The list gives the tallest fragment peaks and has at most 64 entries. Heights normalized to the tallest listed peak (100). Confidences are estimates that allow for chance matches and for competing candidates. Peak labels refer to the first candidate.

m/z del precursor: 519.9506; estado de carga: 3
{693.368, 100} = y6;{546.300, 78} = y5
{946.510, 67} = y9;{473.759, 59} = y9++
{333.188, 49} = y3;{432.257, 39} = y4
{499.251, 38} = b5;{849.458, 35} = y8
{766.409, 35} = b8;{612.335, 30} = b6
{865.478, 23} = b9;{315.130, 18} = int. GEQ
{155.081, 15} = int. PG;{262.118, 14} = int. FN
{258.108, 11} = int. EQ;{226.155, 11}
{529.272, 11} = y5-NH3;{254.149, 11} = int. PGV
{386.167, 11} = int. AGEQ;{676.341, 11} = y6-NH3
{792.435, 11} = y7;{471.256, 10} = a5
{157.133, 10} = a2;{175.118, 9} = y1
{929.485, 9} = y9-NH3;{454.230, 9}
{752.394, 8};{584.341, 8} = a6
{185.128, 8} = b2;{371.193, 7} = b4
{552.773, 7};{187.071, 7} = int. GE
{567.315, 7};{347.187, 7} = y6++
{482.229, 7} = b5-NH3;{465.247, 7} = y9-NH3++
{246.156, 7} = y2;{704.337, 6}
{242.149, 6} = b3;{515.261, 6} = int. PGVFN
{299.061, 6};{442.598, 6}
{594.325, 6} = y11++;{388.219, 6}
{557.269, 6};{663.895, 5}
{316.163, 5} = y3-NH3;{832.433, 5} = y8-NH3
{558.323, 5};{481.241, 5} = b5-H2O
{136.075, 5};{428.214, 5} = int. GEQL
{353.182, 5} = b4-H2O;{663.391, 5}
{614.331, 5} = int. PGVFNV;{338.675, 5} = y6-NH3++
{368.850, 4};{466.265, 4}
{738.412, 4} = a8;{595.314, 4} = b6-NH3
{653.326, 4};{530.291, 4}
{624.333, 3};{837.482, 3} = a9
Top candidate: IAGEQLPGVFNVSAR [almost certain]
Chemical formula: C69H112N20O21
Calculated monoisotopic mass: 1556.8311 Da
Precursor error: -0.7 ppm
Matched intensity: 88%
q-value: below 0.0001
Residues the ladder does not order: I1-A2

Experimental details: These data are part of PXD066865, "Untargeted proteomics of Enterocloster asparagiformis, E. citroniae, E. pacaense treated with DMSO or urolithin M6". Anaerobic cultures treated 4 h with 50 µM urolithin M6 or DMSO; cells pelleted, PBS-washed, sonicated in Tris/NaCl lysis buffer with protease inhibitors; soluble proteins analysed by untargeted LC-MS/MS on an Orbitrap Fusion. Protease for the digest: trypsin. What were the spectra measured on? Orbitrap Fusion.